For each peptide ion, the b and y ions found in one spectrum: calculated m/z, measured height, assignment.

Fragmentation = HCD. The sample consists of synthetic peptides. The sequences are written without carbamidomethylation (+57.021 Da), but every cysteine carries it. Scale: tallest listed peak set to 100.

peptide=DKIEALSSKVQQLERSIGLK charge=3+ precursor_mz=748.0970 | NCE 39
147.113	49	y(1)+
244.129	100	b(2)+
260.197	18	y(2)+
317.218	36	y(3)+
357.213	54	b(3)+
430.302	11	y(4)+
486.256	14	b(4)+
517.334	12	y(5)+
522.314	4	y(9)++
557.293	8	b(5)+
586.343	12	y(10)++
635.878	8	y(11)++
670.377	8	b(6)+
673.436	20	y(6)+
699.925	9	y(12)++
743.441	16	y(13)++
757.409	3	b(7)+
786.957	26	y(14)++
802.478	22	y(7)+
843.499	18	y(15)++
879.018	20	y(16)++
915.562	30	y(8)+
943.539	31	y(17)++
992.047	4	b(18)++
1000.081	15	y(18)++
1043.621	35	y(9)+
1171.679	47	y(10)+
1270.748	34	y(11)+
1398.843	7	y(12)+
1485.875	4	y(13)+

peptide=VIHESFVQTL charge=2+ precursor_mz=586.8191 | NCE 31
132.102	32	y(1)+
213.160	17	b(2)+
233.150	100	y(2)+
350.219	23	b(3)+
357.184	5	b(6)++
361.208	8	y(3)+
406.719	6	b(7)++
470.748	8	b(8)++
479.261	24	b(4)+
521.272	10	b(9)++
566.293	22	b(5)+
713.362	69	b(6)+
812.430	78	b(7)+
940.489	41	b(8)+
1041.536	4	b(9)+

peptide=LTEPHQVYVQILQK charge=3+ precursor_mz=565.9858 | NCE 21
147.113	6	y(1)+
215.139	68	b(2)+
275.171	5	y(2)+
315.203	4	y(5)++
344.182	6	b(3)+
353.680	9	b(6)++
364.737	6	y(6)++
388.255	9	y(3)+
403.214	18	b(7)++
446.269	6	y(7)++
484.745	20	b(8)++
501.340	11	y(4)+
534.280	11	b(9)++
578.293	3	b(5)+
598.309	12	b(10)++
628.362	33	y(10)++
629.398	24	y(5)+
654.851	6	b(11)++
676.888	89	y(11)++
706.352	2	b(6)+
711.393	2	b(12)++
728.466	15	y(6)+
741.409	100	y(12)++
775.422	3	b(13)++
791.933	96	y(13)++
805.420	5	b(7)+
891.530	13	y(7)+
968.484	5	b(8)+
990.598	3	y(8)+
1067.552	2	b(9)+
1118.657	2	y(9)+
1195.611	1	b(10)+

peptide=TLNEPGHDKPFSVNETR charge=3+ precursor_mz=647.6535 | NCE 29
175.119	4	y(1)+
215.139	21	b(2)+
276.167	13	y(2)+
329.182	9	b(3)+
405.209	1	y(3)+
458.225	6	b(4)+
475.241	10	y(8)++
519.252	7	y(4)+
539.288	2	y(9)++
596.801	1	y(10)++
612.299	1	b(6)+
618.321	5	y(5)+
665.331	8	y(11)++
693.842	5	y(12)++
705.353	12	y(6)+
742.368	100	y(13)++
806.889	8	y(14)++
833.397	3	b(15)++
852.421	6	y(7)+
863.911	70	y(15)++
920.453	3	y(16)++
949.474	28	y(8)+
992.480	3	b(9)+
1077.569	7	y(9)+
1192.596	3	y(10)+

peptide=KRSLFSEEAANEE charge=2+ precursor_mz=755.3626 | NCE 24
148.060	8	y(1)+
277.103	10	y(2)+
285.203	3	b(2)+
391.146	17	y(3)+
462.183	9	y(4)+
489.256	5	b(8)++
524.775	16	b(9)++
560.293	16	b(10)++
617.315	39	b(11)++
632.388	11	b(5)+
662.263	4	y(6)+
681.836	100	b(12)++
848.462	11	b(7)+
977.505	15	b(8)+
1048.542	15	b(9)+
1119.579	24	b(10)+
1233.622	10	b(11)+

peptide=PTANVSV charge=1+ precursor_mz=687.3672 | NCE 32
199.108	19	b(2)+
205.118	4	y(2)+
270.145	16	b(3)+
304.187	2	y(3)+
384.188	100	b(4)+
418.230	2	y(4)+
483.256	53	b(5)+
489.267	2	y(5)+
570.288	9	b(6)+

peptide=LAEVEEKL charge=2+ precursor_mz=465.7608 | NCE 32
132.102	19	y(1)+
185.128	100	b(2)+
260.197	67	y(2)+
309.179	4	y(5)++
314.171	28	b(3)+
389.239	41	y(3)+
518.282	34	y(4)+
617.350	41	y(5)+
746.393	64	y(6)+
799.420	11	b(7)+
817.430	83	y(7)+

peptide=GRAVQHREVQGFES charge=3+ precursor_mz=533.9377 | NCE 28
106.050	30	y(1)+
235.092	11	y(2)+
382.161	1	y(3)+
403.231	2	b(7)++
467.752	4	b(8)++
517.286	11	b(9)++
581.315	33	b(10)++
609.826	93	b(11)++
683.360	100	b(12)++
747.882	56	b(13)++